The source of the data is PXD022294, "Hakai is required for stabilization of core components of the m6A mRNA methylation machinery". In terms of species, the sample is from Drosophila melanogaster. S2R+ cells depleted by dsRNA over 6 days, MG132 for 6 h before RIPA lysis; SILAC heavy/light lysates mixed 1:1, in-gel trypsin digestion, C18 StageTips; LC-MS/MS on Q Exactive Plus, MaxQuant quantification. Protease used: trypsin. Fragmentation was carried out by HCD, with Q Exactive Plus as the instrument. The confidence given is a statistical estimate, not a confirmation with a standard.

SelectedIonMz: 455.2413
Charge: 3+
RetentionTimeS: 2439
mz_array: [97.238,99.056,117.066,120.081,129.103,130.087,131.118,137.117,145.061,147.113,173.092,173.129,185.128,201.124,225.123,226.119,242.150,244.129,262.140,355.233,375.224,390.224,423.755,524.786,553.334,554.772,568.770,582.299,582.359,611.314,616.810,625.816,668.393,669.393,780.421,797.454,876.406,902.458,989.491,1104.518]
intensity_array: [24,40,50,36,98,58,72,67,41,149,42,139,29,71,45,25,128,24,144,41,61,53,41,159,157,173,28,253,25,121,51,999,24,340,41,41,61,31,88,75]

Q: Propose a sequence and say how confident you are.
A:
- ISDSDRTTILDK | 0.99

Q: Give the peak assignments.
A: y11++ (625.82), y10++ (582.30), y9++ (524.79), y1 (147.11), y2 (262.14), a2 (173.13), y1-H2O (129.10), b9 (989.49), b2 (201.12), y3 (375.22), b8 (876.41), y1-NH3 (130.09), y11-H2O++ (616.81), y7++ (423.76), y2-H2O (244.13)

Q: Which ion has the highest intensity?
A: The ion observed at m/z 625.816 is y11++. It represents the last 11 residues (SDSDRTTILDK), charge 2+.

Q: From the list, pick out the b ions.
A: b2, b8 and b9.